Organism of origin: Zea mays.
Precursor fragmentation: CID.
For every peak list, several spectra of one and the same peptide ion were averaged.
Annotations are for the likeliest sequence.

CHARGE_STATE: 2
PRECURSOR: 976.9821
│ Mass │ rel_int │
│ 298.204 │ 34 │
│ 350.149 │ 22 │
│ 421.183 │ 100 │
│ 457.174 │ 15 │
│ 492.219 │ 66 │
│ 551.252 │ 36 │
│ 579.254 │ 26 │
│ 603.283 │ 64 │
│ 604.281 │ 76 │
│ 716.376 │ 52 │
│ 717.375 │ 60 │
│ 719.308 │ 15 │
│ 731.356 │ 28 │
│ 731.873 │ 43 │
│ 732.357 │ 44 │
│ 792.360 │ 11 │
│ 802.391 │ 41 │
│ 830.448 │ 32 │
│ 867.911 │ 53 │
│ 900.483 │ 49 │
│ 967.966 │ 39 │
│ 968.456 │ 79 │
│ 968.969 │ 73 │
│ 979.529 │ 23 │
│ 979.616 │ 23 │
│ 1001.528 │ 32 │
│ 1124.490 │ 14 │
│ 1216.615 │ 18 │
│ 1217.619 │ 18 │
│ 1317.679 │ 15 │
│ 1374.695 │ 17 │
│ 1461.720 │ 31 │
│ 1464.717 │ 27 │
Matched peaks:
* 603.283 = y5
* 716.376 = y6
* 900.483 = y8
* 1001.528 = y9
* 1216.615 = y11
* 1317.679 = y12
* 1374.695 = y13
* 1461.720 = y14
* 731.356 = y14^2
* 802.391 = y16^2
* 867.911 = y17^2
* 350.149 = b3
* 421.183 = b4
* 492.219 = b5
* 579.254 = b6
* 1124.490 = b12
* 719.308 = b8-18
* 551.252 = a6
* 967.966 = prec-18^2
* 968.456 = prec-17^2
* 298.204 = AII internal
* 457.174 = SHMT internal
* 968.969 = prec-17^2 M+1
* 1217.619 = y11 M+1
Leading candidate: AFMAASGTTNTAIISHMTK
Estimated probability: 0.99
PTMs: none | Intensity explained: 74% | Stretches of unproven order: A1-F2, T9-N10, S15-K19